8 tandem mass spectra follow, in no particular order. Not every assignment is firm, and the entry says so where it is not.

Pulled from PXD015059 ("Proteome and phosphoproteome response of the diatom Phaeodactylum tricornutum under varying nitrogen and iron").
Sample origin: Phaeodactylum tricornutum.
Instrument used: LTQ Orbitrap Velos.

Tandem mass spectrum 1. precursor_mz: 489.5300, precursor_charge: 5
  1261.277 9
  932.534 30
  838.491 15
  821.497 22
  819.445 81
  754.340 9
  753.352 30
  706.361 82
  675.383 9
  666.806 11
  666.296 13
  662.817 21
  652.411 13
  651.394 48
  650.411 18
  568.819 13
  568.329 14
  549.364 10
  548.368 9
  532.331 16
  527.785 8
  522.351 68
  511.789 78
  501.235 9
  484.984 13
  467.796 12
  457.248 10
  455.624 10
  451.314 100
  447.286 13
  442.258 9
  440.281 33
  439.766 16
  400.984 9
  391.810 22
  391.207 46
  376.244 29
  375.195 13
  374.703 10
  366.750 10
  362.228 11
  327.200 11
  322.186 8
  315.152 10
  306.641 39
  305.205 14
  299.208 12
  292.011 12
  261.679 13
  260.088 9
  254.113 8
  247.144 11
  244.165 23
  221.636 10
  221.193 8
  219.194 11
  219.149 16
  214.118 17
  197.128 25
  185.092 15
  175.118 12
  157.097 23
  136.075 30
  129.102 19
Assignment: no peptide assigned

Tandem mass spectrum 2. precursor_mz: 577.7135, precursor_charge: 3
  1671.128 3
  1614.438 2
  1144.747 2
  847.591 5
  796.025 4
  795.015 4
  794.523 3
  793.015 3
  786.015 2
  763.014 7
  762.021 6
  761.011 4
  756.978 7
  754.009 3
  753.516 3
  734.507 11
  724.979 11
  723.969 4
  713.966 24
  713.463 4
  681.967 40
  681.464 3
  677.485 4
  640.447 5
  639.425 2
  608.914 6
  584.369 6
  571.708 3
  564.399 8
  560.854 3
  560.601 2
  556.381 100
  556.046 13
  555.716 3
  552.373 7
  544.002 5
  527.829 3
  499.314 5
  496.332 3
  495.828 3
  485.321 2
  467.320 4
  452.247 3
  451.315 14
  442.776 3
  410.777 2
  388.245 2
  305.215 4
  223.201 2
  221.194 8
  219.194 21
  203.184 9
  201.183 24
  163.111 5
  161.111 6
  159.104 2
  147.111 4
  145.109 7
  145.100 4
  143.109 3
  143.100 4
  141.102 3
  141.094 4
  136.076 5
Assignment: unidentified

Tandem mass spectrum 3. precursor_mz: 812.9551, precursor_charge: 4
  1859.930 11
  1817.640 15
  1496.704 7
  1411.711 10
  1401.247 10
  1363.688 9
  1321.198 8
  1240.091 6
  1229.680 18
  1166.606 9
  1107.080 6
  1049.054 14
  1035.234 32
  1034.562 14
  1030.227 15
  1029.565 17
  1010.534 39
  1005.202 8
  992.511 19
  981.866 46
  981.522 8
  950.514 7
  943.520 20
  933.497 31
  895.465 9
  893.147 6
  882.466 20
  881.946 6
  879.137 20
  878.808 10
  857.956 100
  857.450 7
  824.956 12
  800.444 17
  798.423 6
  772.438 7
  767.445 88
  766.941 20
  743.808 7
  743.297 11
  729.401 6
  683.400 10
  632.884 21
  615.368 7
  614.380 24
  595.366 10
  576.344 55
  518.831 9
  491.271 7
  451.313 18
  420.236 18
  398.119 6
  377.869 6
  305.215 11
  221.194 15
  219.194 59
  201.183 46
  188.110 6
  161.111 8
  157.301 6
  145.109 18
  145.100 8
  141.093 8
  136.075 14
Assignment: (itraq8)-DAIK(itraq8)DIGYDDPAK(itraq8)GFDYK(itraq8) isolated at M+1
Assignment confidence: very strong
Peak labels:
  1859.930 11 "?"
  1817.640 15 "?"
  1496.704 7 "?"
  1411.711 10 "?"
  1401.247 10 "?"
  1363.688 9 "?"
  1321.198 8 "?"
  1240.091 6 "?"
  1229.680 18 "?"
  1166.606 9 "?"
  1107.080 6 "?"
  1049.054 14 "y13++"
  1035.234 32 "?"
  1034.562 14 "?"
  1030.227 15 "?"
  1029.565 17 "?"
  1010.534 39 "?"
  1005.202 8 "?"
  992.511 19 "y12++"
  981.866 46 "?"
  981.522 8 "?"
  950.514 7 "?"
  943.520 20 "y17+++"
  933.497 31 "y5"
  895.465 9 "?"
  893.147 6 "?"
  882.466 20 "y10++"
  881.946 6 "?"
  879.137 20 "b16+++ M+1"
  878.808 10 "b16+++"
  857.956 100 "b10++"
  857.450 7 "?"
  824.956 12 "y9++"
  800.444 17 "b9++"
  798.423 6 "?"
  772.438 7 "b13+++"
  767.445 88 "y8++"
  766.941 20 "?"
  743.808 7 "?"
  743.297 11 "?"
  729.401 6 "y3"
  683.400 10 "y6++"
  632.884 21 "b6++"
  615.368 7 "?"
  614.380 24 "y2"
  595.366 10 "?"
  576.344 55 "b5++"
  518.831 9 "b4++"
  491.271 7 "b2"
  451.313 18 "y1"
  420.236 18 "b1"
  398.119 6 "?"
  377.869 6 "?"
  305.215 11 "whole tag"
  221.194 15 "?"
  219.194 59 "?"
  201.183 46 "?"
  188.110 6 "?"
  161.111 8 "?"
  157.301 6 "?"
  145.109 18 "?"
  145.100 8 "?"
  141.093 8 "?"
  136.075 14 "imm Y"

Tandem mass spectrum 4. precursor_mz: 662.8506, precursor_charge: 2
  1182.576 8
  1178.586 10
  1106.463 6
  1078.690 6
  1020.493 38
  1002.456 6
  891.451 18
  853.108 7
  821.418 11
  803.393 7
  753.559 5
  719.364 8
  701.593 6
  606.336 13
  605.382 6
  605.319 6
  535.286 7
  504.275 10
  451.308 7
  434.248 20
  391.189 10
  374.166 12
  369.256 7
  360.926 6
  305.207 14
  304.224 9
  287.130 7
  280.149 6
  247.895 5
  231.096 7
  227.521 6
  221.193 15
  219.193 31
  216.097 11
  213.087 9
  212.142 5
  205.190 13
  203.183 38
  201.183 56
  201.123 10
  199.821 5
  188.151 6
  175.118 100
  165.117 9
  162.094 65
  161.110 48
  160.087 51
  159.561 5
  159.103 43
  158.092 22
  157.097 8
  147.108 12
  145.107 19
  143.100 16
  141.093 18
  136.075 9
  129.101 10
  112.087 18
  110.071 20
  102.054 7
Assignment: (itraq8)-ETATNLSER
Assignment confidence: very strong
Peak labels:
  1182.576 8 "?"
  1178.586 10 "?"
  1106.463 6 "?"
  1078.690 6 "?"
  1020.493 38 "?"
  1002.456 6 "?"
  891.451 18 "y8"
  853.108 7 "?"
  821.418 11 "b5"
  803.393 7 "?"
  753.559 5 "?"
  719.364 8 "y6"
  701.593 6 "?"
  606.336 13 "b3"
  605.382 6 "?"
  605.319 6 "?"
  535.286 7 "b2"
  504.275 10 "y4"
  451.308 7 "?"
  434.248 20 "b1"
  391.189 10 "y3"
  374.166 12 "y3-NH3"
  369.256 7 "?"
  360.926 6 "?"
  305.207 14 "whole tag"
  304.224 9 "?"
  287.130 7 "y2-NH3"
  280.149 6 "?"
  247.895 5 "?"
  231.096 7 "?"
  227.521 6 "?"
  221.193 15 "?"
  219.193 31 "?"
  216.097 11 "?"
  213.087 9 "?"
  212.142 5 "?"
  205.190 13 "?"
  203.183 38 "?"
  201.183 56 "?"
  201.123 10 "?"
  199.821 5 "?"
  188.151 6 "?"
  175.118 100 "y1"
  165.117 9 "?"
  162.094 65 "?"
  161.110 48 "?"
  160.087 51 "?"
  159.561 5 "?"
  159.103 43 "?"
  158.092 22 "y1-NH3"
  157.097 8 "?"
  147.108 12 "?"
  145.107 19 "?"
  143.100 16 "?"
  141.093 18 "?"
  136.075 9 "?"
  129.101 10 "?"
  112.087 18 "imm R-NH3"
  110.071 20 "?"
  102.054 7 "imm E"

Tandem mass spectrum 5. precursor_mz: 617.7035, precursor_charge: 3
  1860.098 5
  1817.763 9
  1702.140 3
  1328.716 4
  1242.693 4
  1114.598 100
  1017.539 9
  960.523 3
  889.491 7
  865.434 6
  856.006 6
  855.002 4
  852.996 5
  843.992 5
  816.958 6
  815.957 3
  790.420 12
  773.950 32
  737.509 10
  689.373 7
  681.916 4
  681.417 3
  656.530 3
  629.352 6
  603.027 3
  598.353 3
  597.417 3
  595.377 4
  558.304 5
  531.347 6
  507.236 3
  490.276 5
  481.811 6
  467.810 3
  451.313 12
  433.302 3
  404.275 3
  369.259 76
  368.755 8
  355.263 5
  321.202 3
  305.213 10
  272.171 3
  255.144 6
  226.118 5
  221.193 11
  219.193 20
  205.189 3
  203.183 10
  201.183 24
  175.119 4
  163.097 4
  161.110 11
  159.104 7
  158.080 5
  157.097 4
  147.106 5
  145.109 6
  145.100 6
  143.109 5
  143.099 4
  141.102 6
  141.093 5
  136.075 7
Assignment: (itraq8)-K(itraq8)PGAVTAQFAPR
Assignment confidence: very strong
Peak labels:
  1860.098 5 "?"
  1817.763 9 "?"
  1702.140 3 "?"
  1328.716 4 "?"
  1242.693 4 "?"
  1114.598 100 "y11"
  1017.539 9 "y10"
  960.523 3 "y9"
  889.491 7 "y8"
  865.434 6 "?"
  856.006 6 "?"
  855.002 4 "?"
  852.996 5 "?"
  843.992 5 "?"
  816.958 6 "?"
  815.957 3 "?"
  790.420 12 "y7"
  773.950 32 "?"
  737.509 10 "b1"
  689.373 7 "y6"
  681.916 4 "b8++ M+1"
  681.417 3 "b8++"
  656.530 3 "?"
  629.352 6 "?"
  603.027 3 "?"
  598.353 3 "?"
  597.417 3 "?"
  595.377 4 "?"
  558.304 5 "?"
  531.347 6 "b5++"
  507.236 3 "?"
  490.276 5 "y4"
  481.811 6 "b4++"
  467.810 3 "?"
  451.313 12 "?"
  433.302 3 "?"
  404.275 3 "?"
  369.259 76 "b1++"
  368.755 8 "?"
  355.263 5 "?"
  321.202 3 "?"
  305.213 10 "whole tag"
  272.171 3 "y2"
  255.144 6 "y2-NH3"
  226.118 5 "int(PGA)"
  221.193 11 "?"
  219.193 20 "?"
  205.189 3 "?"
  203.183 10 "?"
  201.183 24 "?"
  175.119 4 "y1"
  163.097 4 "?"
  161.110 11 "?"
  159.104 7 "?"
  158.080 5 "?"
  157.097 4 "?"
  147.106 5 "?"
  145.109 6 "?"
  145.100 6 "?"
  143.109 5 "?"
  143.099 4 "?"
  141.102 6 "?"
  141.093 5 "?"
  136.075 7 "?"

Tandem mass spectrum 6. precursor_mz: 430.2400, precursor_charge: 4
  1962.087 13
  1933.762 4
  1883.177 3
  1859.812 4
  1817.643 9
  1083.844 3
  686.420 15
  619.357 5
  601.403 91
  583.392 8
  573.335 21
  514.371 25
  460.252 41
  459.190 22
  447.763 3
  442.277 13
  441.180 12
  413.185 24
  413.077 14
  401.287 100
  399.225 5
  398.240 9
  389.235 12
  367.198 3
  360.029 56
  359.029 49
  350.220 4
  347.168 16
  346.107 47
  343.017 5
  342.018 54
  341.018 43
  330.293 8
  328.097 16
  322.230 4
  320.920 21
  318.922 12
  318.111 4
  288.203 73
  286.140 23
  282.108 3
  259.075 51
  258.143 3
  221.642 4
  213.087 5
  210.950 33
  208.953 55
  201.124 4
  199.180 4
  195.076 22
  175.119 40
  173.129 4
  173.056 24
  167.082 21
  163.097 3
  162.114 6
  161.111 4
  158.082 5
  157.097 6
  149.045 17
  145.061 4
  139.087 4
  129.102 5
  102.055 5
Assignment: (itraq8)-PTRNTY(ph)SLILR
Assignment confidence: weak
Close rivals: (itraq8)-PTRNT(ph)YSLILR, very weak; (itraq8)-PT(ph)RNTYSLILR, very weak
The fragments leave the site open.
Peak labels (best match):
  1962.087 13 "?"
  1933.762 4 "?"
  1883.177 3 "?"
  1859.812 4 "?"
  1817.643 9 "?"
  1083.844 3 "?"
  686.420 15 "?"
  619.357 5 "?"
  601.403 91 "y5"
  583.392 8 "y5-H2O"
  573.335 21 "?"
  514.371 25 "y4"
  460.252 41 "?"
  459.190 22 "?"
  447.763 3 "?"
  442.277 13 "?"
  441.180 12 "?"
  413.185 24 "?"
  413.077 14 "?"
  401.287 100 "y3"
  399.225 5 "?"
  398.240 9 "?"
  389.235 12 "?"
  367.198 3 "?"
  360.029 56 "?"
  359.029 49 "?"
  350.220 4 "?"
  347.168 16 "?"
  346.107 47 "?"
  343.017 5 "?"
  342.018 54 "?"
  341.018 43 "?"
  330.293 8 "?"
  328.097 16 "?"
  322.230 4 "?"
  320.920 21 "?"
  318.922 12 "?"
  318.111 4 "?"
  288.203 73 "y2"
  286.140 23 "?"
  282.108 3 "?"
  259.075 51 "?"
  258.143 3 "?"
  221.642 4 "?"
  213.087 5 "?"
  210.950 33 "?"
  208.953 55 "?"
  201.124 4 "?"
  199.180 4 "?"
  195.076 22 "?"
  175.119 40 "y1"
  173.129 4 "?"
  173.056 24 "?"
  167.082 21 "?"
  163.097 3 "?"
  162.114 6 "?"
  161.111 4 "?"
  158.082 5 "?"
  157.097 6 "?"
  149.045 17 "?"
  145.061 4 "?"
  139.087 4 "?"
  129.102 5 "?"
  102.055 5 "?"

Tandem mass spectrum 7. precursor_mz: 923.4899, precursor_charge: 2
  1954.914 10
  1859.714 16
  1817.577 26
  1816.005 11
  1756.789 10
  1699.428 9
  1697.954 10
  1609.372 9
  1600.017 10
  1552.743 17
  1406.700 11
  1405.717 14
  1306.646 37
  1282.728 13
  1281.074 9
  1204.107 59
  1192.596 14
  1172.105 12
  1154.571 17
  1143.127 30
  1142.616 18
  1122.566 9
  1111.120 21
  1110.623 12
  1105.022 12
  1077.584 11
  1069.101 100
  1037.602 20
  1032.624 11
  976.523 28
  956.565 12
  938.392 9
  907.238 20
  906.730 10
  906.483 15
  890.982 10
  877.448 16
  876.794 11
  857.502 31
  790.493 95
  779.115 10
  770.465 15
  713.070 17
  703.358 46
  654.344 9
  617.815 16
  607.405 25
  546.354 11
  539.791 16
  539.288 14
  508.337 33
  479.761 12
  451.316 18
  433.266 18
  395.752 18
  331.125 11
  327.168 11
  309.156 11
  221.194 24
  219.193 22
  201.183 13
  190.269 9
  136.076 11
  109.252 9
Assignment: unknown

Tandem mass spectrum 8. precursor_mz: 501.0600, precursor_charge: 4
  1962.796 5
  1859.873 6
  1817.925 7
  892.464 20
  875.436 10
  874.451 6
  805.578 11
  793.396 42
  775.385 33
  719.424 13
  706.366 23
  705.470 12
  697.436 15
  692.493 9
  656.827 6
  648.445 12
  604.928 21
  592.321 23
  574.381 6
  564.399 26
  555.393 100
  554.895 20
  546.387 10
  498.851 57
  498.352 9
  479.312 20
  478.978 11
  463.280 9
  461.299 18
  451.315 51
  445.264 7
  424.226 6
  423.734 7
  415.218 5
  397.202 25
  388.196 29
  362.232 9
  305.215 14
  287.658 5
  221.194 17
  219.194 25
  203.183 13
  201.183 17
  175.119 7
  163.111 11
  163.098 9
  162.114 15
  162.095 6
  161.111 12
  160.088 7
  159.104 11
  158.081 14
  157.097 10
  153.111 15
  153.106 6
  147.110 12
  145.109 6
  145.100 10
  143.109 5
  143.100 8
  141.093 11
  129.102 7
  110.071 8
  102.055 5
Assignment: (itraq8)-GTENSVIK(itraq8)IK(itraq8)
Assignment confidence: very strong
Peak labels:
  1962.796 5 "?"
  1859.873 6 "?"
  1817.925 7 "?"
  892.464 20 "b6"
  875.436 10 "b6-NH3"
  874.451 6 "b6-H2O"
  805.578 11 "?"
  793.396 42 "b5"
  775.385 33 "b5-H2O"
  719.424 13 "b8++"
  706.366 23 "b4"
  705.470 12 "y7++"
  697.436 15 "?"
  692.493 9 "?"
  656.827 6 "?"
  648.445 12 "y6++"
  604.928 21 "y5++"
  592.321 23 "b3"
  574.381 6 "?"
  564.399 26 "y2"
  555.393 100 "y4++"
  554.895 20 "?"
  546.387 10 "y2-H2O"
  498.851 57 "y3++"
  498.352 9 "?"
  479.312 20 "?"
  478.978 11 "?"
  463.280 9 "b2"
  461.299 18 "?"
  451.315 51 "y1"
  445.264 7 "b2-H2O"
  424.226 6 "?"
  423.734 7 "?"
  415.218 5 "?"
  397.202 25 "?"
  388.196 29 "?"
  362.232 9 "b1"
  305.215 14 "whole tag"
  287.658 5 "?"
  221.194 17 "?"
  219.194 25 "?"
  203.183 13 "?"
  201.183 17 "?"
  175.119 7 "?"
  163.111 11 "?"
  163.098 9 "?"
  162.114 15 "?"
  162.095 6 "?"
  161.111 12 "?"
  160.088 7 "?"
  159.104 11 "?"
  158.081 14 "?"
  157.097 10 "?"
  153.111 15 "?"
  153.106 6 "?"
  147.110 12 "?"
  145.109 6 "?"
  145.100 10 "?"
  143.109 5 "?"
  143.100 8 "?"
  141.093 11 "?"
  129.102 7 "?"
  110.071 8 "?"
  102.055 5 "imm E"